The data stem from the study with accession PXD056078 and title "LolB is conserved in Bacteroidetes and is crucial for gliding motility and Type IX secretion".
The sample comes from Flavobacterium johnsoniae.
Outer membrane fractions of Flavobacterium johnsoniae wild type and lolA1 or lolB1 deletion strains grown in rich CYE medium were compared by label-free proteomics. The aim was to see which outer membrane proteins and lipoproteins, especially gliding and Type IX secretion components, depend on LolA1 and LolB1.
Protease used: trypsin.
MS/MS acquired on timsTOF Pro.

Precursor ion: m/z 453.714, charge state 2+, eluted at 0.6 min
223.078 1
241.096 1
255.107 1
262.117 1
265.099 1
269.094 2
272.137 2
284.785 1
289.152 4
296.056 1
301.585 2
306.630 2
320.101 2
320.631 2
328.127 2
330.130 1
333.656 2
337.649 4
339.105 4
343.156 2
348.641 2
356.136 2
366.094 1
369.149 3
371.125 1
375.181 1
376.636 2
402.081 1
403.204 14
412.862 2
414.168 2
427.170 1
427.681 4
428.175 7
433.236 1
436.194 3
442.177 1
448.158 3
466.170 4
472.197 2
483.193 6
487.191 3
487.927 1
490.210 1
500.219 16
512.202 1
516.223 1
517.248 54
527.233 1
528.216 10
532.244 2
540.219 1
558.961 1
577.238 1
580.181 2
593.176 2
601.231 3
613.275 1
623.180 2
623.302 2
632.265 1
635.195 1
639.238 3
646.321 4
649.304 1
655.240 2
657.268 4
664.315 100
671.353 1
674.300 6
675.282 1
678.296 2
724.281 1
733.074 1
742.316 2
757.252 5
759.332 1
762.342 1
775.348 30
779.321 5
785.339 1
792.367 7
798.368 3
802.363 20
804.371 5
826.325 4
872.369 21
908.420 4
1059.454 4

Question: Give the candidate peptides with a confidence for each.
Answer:
- NQFNNNR, 98%

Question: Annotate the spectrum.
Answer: 403.20 y3 | 517.25 y4 | 664.32 y5 | 792.37 y6 | 272.14 y2-NH3 | 500.22 y4-NH3 | 775.35 y6-NH3 | 487.19 b4-NH3 | 601.23 b5-NH3 | 262.12 internal-FN

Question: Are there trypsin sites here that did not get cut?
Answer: Zero missed sites.

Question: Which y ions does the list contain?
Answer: y3, y4, y5 and y6.

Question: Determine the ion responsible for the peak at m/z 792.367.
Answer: m/z 792.367 is assigned as y6, that is, the last 6 residues (QFNNNR), charge 1+.

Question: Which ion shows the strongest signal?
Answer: That's y5 at m/z 664.315, in other words the last 5 residues (FNNNR), charge 1+.